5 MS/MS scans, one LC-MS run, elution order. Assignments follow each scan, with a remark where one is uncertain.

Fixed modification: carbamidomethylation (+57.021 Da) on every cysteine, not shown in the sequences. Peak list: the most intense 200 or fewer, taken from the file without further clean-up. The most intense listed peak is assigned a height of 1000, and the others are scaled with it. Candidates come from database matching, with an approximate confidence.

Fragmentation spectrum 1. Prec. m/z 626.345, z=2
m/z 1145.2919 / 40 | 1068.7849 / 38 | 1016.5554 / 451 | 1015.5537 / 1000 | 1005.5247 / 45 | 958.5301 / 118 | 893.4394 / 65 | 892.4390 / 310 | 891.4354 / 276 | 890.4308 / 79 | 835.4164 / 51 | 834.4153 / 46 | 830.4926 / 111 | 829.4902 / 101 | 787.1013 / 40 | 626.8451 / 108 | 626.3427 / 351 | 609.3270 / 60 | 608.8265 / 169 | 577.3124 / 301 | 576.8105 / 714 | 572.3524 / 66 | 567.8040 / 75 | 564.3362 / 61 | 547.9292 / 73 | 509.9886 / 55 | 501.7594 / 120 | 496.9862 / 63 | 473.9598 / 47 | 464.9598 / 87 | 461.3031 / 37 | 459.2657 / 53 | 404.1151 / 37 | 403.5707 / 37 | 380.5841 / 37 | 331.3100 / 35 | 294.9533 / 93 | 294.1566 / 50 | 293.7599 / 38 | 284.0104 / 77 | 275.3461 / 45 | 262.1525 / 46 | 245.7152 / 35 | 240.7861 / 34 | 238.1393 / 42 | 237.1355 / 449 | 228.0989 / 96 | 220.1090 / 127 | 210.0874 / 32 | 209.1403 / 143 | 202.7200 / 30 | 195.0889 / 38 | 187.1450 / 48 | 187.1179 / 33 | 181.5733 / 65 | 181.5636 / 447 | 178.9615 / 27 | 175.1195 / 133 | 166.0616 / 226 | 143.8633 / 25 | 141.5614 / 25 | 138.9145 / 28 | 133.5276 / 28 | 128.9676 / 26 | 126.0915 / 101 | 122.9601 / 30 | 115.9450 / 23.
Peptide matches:
1. VHGESK[Acetyl]IK[Acetyl]NR | good, 90%
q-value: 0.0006
Source protein: Ribosome biogenesis protein NOP53 (NOP53, Q12080)
Explained peaks:
  1015.5537 y8
  576.8105 y9++
  1016.5554 y8 isotope
  237.1355 b2
  626.3427 precursor++
  577.3124 y9++ isotope
  209.1403 a2
  175.1195 y1
  958.5301 y7
  626.8451 precursor++ isotope
  829.4902 y6
  126.0915 imm. K(ac)-NH3
  567.8040 y9-H2O++
  572.3524 y4
  459.2657 y3
  294.1566 b3
  238.1393 b2 isotope
  195.0889 internal-HG

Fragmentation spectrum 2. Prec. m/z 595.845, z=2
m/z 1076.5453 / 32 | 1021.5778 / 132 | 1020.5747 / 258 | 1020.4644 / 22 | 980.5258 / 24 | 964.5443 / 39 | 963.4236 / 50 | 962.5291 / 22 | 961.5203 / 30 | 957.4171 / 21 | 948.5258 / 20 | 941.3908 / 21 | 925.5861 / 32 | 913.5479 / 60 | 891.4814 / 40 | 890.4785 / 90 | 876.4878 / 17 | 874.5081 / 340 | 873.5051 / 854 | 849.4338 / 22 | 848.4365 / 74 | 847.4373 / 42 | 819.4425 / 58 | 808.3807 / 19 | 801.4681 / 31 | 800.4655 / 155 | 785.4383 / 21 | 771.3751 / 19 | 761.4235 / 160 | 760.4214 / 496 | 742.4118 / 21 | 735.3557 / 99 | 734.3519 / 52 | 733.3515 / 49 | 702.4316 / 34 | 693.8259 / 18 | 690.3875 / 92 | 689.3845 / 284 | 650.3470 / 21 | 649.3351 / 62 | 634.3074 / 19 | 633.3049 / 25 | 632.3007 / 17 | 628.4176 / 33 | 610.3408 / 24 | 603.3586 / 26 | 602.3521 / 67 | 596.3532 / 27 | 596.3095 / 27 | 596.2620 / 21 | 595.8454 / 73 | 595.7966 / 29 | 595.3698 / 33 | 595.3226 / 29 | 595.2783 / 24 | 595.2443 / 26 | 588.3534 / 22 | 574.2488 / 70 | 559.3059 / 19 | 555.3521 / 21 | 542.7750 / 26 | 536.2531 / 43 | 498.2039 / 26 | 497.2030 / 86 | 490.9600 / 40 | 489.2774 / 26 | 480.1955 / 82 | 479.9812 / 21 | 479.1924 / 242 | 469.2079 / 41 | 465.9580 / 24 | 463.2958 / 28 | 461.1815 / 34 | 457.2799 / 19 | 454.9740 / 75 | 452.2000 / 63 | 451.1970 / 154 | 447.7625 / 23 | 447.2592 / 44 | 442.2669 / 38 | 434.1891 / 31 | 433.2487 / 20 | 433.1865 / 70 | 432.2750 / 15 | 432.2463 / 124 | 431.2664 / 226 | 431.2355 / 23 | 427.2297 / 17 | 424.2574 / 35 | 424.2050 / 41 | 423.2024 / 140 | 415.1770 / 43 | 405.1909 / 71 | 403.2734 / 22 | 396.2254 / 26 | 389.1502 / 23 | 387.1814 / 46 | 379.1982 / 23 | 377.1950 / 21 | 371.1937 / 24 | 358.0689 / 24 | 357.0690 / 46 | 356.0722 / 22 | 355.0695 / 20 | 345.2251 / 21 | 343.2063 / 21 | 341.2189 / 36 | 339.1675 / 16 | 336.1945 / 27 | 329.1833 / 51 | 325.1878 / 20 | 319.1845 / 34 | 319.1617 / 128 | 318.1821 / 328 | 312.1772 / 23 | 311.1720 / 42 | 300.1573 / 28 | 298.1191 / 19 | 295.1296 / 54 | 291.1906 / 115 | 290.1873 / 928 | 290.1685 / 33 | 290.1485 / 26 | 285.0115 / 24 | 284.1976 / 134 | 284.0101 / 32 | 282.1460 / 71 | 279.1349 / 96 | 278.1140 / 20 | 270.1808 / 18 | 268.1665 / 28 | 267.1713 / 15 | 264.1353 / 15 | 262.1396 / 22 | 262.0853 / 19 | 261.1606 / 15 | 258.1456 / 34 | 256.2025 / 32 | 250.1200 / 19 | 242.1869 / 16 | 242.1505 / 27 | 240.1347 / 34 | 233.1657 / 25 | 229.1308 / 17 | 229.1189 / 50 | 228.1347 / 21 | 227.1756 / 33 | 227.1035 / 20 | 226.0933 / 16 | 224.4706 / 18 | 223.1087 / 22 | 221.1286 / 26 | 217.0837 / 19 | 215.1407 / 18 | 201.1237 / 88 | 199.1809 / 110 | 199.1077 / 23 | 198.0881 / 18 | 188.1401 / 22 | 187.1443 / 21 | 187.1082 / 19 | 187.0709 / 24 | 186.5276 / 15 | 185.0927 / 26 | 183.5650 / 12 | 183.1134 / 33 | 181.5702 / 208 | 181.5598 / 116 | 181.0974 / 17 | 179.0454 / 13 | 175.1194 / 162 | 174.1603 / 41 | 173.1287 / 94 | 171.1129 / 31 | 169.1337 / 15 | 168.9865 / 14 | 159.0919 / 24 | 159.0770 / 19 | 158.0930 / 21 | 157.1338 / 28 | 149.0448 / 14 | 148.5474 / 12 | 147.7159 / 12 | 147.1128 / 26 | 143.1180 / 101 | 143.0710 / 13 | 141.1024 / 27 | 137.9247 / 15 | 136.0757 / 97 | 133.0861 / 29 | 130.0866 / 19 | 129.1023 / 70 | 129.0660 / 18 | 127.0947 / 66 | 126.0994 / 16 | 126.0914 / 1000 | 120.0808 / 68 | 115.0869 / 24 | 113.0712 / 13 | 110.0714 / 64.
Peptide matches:
1. K[Acetyl]FLASK[Acetyl]LGDK | good, 90%
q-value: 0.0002
Source protein: Triosephosphate isomerase (TPI1, P00942)
Explained peaks:
  126.0914 imm. K(ac)-NH3
  290.1873 a2
  873.5051 y8
  760.4214 y7
  874.5081 y8 isotope
  318.1821 b2
  689.3845 y6
  1020.5747 y9
  431.2664 b3
  761.4235 y7 isotope
  284.1976 internal-K[Acetyl]L
  1021.5778 y9 isotope
  319.1617 y3
  432.2463 y4
  291.1906 a2 isotope
  143.1180 a1
  690.3875 y6 isotope
  595.8454 precursor++
  129.1023 y1-H2O
  120.0808 imm. F
  602.3521 y5
  127.0947 imm. K(ac)-NH3 isotope
  329.1833 internal-ASK[Acetyl]
  311.1720 internal-ASK[Acetyl]-H2O
  442.2669 internal-LASK[Acetyl]
  341.2189 internal-K[Acetyl]LG
  258.1456 internal-SK[Acetyl]
  240.1347 internal-SK[Acetyl]-H2O
  319.1845 b2 isotope
  256.2025 internal-K[Acetyl]L-CO
  171.1129 internal-LG
  336.1945 y6-H2O++
  147.1128 y1
  603.3586 y5 isotope
  233.1657 internal-FL-CO
  403.2734 a3
  262.1396 y2
  742.4118 b6-NH3
  433.2487 y4 isotope
  130.0866 y1-NH3
  159.0770 internal-AS
  261.1606 internal-FL

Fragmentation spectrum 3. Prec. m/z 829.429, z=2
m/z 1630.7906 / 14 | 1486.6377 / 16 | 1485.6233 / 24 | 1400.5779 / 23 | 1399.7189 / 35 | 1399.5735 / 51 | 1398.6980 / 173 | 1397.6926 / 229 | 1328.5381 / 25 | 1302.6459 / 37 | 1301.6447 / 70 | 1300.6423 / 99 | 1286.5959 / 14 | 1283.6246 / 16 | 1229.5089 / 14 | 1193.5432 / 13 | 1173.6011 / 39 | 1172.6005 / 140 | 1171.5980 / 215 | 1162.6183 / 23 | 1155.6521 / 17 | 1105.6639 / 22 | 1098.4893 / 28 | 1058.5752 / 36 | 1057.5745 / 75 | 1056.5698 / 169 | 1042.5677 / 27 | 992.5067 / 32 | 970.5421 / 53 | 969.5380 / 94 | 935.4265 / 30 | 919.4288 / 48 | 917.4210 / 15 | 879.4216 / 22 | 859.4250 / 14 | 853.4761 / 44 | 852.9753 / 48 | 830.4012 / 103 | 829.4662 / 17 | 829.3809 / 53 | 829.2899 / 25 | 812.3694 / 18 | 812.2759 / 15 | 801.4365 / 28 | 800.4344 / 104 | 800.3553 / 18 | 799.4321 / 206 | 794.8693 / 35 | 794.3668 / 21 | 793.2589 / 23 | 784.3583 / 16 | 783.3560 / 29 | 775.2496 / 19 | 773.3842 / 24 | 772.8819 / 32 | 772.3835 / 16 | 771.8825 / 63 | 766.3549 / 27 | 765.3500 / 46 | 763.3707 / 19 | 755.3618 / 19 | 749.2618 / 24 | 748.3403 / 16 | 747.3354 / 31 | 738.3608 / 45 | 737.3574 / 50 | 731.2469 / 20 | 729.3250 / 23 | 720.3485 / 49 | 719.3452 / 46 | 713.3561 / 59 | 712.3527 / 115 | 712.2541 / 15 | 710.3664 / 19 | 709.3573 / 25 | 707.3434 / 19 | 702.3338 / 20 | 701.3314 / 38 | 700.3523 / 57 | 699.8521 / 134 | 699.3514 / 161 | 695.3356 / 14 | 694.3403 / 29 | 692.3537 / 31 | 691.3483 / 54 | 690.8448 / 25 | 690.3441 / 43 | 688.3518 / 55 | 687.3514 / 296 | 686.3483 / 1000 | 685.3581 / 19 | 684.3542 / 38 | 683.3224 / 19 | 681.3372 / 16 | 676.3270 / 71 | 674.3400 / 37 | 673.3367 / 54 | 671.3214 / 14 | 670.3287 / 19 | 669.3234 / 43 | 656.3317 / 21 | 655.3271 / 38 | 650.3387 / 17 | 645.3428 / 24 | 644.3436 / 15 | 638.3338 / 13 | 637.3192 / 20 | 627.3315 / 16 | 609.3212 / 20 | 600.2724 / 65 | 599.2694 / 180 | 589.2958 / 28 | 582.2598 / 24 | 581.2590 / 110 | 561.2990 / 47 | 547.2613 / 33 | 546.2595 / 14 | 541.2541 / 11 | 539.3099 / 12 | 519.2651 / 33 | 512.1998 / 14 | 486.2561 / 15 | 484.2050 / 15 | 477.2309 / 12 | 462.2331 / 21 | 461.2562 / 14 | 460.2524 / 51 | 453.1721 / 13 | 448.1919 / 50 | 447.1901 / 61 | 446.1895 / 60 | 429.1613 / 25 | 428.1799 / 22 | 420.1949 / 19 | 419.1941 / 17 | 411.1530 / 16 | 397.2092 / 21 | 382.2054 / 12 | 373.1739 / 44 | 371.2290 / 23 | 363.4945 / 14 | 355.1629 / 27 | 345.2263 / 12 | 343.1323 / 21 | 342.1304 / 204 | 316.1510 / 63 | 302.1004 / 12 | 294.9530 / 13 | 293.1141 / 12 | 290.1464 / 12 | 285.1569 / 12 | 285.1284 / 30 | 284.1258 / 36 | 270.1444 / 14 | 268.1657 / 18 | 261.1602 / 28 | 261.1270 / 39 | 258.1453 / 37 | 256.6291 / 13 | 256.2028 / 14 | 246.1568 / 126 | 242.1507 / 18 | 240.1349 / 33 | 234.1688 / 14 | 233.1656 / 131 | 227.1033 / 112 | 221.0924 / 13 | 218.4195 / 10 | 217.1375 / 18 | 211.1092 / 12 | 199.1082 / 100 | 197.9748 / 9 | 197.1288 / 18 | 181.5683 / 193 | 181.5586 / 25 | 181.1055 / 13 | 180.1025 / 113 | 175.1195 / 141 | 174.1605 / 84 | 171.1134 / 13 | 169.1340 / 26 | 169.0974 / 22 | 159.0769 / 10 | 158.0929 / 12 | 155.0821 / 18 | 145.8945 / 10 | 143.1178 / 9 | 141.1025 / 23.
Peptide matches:
1. LFPEDSK[Acetyl]IPEK[Acetyl]DR | good, 90%
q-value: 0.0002
Source protein: Proteasome activator BLM10 (BLM10, P43583)
Explained peaks:
  686.3483 y5
  687.3514 y5 isotope
  1397.6926 y11
  1171.5980 y9
  799.4321 y6
  342.1304 internal-PED
  599.2694 internal-PEDSK[Acetyl]
  1398.6980 y11 isotope
  1056.5698 y8
  699.3514 y11++
  175.1195 y1
  1172.6005 y9 isotope
  699.8521 y11++ isotope
  233.1656 a2
  712.3527 internal-PEDSK[Acetyl]I
  227.1033 internal-PE
  800.4344 y6 isotope
  199.1082 internal-PE-CO
  1300.6423 y10
  969.5380 y7
  1057.5745 y8 isotope
  1301.6447 y10 isotope
  600.2724 internal-PEDSK[Acetyl] isotope
  713.3561 internal-PEDSK[Acetyl]I isotope
  700.3523 y11++ 2nd isotope
  688.3518 y5 2nd isotope
  970.5421 y7 isotope
  460.2524 y3
  373.1739 internal-DSK[Acetyl]
  669.3234 y5-NH3
  690.3441 y11-H2O++
  1173.6011 y9 2nd isotope
  258.1453 internal-SK[Acetyl]
  1302.6459 y10 2nd isotope
  1058.5752 y8 2nd isotope
  240.1349 internal-SK[Acetyl]-H2O
  589.2958 y4
  801.4365 y6 2nd isotope
  261.1602 b2
  355.1629 internal-DSK[Acetyl]-H2O
  429.1613 internal-PEDS
  690.8448 y11-H2O++ isotope
  371.2290 internal-SK[Acetyl]I
  343.1323 internal-PED isotope
  397.2092 internal-PEK[Acetyl]
  670.3287 y5-NH3 isotope
  1283.6246 y10-NH3
  486.2561 internal-DSK[Acetyl]I
  859.4250 b7
  234.1688 a2 isotope
  461.2562 y3 isotope
  290.1464 y2
  158.0929 y1-NH3
  143.1178 imm. K(ac)

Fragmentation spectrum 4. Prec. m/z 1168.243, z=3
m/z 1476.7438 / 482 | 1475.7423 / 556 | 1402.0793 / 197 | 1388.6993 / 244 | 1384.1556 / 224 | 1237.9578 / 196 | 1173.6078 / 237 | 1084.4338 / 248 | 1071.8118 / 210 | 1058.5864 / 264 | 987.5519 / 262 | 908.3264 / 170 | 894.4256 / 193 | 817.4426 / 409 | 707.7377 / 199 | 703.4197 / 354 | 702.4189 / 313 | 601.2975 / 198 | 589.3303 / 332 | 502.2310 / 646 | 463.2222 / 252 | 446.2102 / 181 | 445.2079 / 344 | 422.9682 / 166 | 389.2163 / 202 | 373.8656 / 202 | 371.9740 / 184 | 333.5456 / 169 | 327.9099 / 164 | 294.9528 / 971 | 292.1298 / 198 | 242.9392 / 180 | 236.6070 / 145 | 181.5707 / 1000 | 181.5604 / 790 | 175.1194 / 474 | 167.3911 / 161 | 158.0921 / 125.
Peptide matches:
1. EYK[Acetyl]GVVWTESHQEADLLSNTDAK[Acetyl]DLTVVDR | tentative, 40%
Explained peaks:
  502.2310 b4-H2O
  1475.7423 y13
  1476.7438 y13 isotope
  175.1194 y1
  817.4426 y7
  445.2079 b3-H2O
  589.3303 y5
  702.4189 y6
  1058.5864 y9
  987.5519 y8
  463.2222 b3
  1388.6993 y12
  1173.6078 y10
  1384.1556 y24-H2O++
  389.2163 y3
  601.2975 b5-H2O
  446.2102 b3-H2O isotope
  158.0921 y1-NH3

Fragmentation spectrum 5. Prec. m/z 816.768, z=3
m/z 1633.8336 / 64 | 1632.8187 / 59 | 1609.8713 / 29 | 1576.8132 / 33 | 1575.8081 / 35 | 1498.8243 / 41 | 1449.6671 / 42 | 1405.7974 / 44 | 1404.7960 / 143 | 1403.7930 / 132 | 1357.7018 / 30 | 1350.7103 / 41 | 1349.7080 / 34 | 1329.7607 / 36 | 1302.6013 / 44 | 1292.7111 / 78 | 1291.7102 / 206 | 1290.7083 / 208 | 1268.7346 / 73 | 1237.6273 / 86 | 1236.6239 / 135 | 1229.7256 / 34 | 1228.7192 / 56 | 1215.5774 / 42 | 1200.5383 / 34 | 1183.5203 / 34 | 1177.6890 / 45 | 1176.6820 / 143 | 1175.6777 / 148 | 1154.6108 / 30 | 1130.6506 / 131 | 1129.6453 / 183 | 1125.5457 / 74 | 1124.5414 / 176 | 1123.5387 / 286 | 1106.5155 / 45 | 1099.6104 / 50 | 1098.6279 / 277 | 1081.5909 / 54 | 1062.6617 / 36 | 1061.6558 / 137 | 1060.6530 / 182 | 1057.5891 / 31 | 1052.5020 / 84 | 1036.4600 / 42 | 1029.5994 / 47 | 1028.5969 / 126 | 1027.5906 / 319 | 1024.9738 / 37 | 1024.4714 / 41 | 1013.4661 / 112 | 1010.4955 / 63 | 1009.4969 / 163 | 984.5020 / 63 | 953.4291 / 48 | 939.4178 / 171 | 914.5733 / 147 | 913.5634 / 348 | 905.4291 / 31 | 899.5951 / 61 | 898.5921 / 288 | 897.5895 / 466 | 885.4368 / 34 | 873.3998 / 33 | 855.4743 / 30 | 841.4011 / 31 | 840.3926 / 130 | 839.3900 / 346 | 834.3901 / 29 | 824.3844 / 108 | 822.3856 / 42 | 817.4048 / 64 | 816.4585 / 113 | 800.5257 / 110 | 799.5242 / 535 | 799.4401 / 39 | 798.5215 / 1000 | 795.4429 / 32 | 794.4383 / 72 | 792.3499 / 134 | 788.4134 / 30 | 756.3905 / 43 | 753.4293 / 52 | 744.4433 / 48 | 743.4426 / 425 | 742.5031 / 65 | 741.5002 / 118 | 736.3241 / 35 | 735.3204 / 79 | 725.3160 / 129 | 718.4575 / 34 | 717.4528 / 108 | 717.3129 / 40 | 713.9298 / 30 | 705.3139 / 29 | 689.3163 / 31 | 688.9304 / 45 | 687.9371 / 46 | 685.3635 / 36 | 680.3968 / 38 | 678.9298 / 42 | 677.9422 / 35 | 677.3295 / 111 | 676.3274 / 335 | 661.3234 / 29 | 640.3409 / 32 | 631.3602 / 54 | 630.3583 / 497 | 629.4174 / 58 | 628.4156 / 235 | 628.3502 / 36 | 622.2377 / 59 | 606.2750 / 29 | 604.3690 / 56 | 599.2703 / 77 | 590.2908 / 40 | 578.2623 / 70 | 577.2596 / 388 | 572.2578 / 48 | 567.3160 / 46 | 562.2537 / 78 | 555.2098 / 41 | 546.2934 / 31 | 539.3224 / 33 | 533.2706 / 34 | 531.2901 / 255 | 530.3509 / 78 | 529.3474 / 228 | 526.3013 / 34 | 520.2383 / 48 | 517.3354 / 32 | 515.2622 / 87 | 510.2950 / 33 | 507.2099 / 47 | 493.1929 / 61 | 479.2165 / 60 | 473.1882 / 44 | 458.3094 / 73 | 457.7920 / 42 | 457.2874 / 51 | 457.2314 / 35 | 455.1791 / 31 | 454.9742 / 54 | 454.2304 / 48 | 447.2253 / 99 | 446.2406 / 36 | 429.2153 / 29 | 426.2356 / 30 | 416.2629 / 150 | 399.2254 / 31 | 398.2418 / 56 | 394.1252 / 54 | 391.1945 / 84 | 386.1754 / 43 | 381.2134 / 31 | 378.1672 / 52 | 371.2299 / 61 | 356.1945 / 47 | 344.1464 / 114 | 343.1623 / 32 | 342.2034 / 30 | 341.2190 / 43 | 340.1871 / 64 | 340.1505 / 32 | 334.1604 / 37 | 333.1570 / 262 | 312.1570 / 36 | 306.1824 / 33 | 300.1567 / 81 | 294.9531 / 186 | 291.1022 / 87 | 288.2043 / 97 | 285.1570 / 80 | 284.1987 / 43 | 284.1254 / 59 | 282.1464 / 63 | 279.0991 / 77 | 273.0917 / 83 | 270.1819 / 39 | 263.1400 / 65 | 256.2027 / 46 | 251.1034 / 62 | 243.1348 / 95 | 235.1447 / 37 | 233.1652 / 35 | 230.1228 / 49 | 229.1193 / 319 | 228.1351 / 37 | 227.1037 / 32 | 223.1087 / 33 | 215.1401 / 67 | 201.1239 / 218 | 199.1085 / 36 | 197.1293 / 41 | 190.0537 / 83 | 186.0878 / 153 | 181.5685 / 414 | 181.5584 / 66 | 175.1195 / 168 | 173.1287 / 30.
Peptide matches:
1. ANFISIK[Acetyl]GPELLNK[Acetyl]YVGESER | good, 90%
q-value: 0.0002
Source protein: Ribosome biogenesis ATPase RIX7 (RIX7, Q07844)
Explained peaks:
  577.2596 y5
  839.3900 y7
  676.3274 y6
  1123.5387 y9
  333.1570 b3
  1124.5414 y9 isotope
  175.1195 y1
  1009.4969 y8
  186.0878 b2
  1236.6239 y10
  840.3926 y7 isotope
  677.3295 y6 isotope
  515.2622 b5-H2O
  1237.6273 y10 isotope
  391.1945 y3
  1125.5457 y9 2nd isotope
  578.2623 y5 isotope
  1633.8336 y14 isotope
  1010.4955 y8 isotope
  1632.8187 y14
  520.2383 y4
  1106.5155 y9-NH3
  1350.7103 y11 isotope
  799.4401 b7-NH3
  334.1604 b3 isotope
  628.3502 b6-H2O
  446.2406 b4
  1575.8081 y13
  533.2706 b5
  1349.7080 y11
  1576.8132 y13 isotope
  841.4011 y7 2nd isotope
  788.4134 y13++
  855.4743 b8-H2O
  429.2153 b4-NH3

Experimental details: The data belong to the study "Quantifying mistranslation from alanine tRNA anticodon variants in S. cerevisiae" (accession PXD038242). The sample is from Saccharomyces cerevisiae. The sample: material: cells; medium: medium lacking leucine and uracil. Proteins were cut into peptides with trypsin. Fragmentation by HCD; spectra measured on Orbitrap Eclipse.